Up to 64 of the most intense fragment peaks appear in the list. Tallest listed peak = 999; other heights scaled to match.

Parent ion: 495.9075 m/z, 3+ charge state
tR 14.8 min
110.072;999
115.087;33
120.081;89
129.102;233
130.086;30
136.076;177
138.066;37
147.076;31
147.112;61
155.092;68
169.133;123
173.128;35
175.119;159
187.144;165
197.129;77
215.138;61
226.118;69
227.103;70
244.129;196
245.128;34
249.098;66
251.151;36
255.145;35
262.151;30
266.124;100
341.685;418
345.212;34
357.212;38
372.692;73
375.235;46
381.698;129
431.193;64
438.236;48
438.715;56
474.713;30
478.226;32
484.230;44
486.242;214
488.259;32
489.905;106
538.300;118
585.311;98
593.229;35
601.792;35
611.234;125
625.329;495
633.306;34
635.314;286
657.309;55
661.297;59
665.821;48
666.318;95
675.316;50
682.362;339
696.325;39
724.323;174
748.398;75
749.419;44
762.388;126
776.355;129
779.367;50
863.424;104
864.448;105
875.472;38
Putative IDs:
1. HQESELHSYLSR | near certain, 99%
Formula: C63H96N20O22 | Calculated mass: 1484.7008 Da | Share of listed intensity explained: 47% | Protein: E3 ubiquitin-protein ligase CHIP (STUB1, Q9UNE7) | Protein's organism: Homo sapiens | Observed mass: 1484.701 Da | Residues the ladder does not order: H1-Q2, E3-E5
Peaks accounted for: 110.072 = H immonium, 625.329 = y5, 136.076 = Y immonium, 724.323 = b6, 175.119 = y1, 381.698 = y6++, 762.388 = y6, 611.234 = b5, 538.300 = y4, 489.905 = p-H2O+++, 266.124 = b2, 666.318 = y11-NH3++, 372.692 = y6-H2O++, 249.098 = b2-NH3, 431.193 = b7++, 665.821 = y11-H2O++, 438.236 = y7++, 375.235 = y3, 875.472 = y7, 251.151 = int LH, 593.229 = b5-H2O, 601.792 = y10-H2O++, 245.128 = y2-NH3, 262.151 = y2, 474.713 = b8++

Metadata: Material from Homo sapiens was analysed. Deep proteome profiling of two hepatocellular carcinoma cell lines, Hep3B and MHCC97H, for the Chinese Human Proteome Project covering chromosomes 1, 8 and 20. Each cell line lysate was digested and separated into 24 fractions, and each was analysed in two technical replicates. For these spectra the fragmentation method was HCD.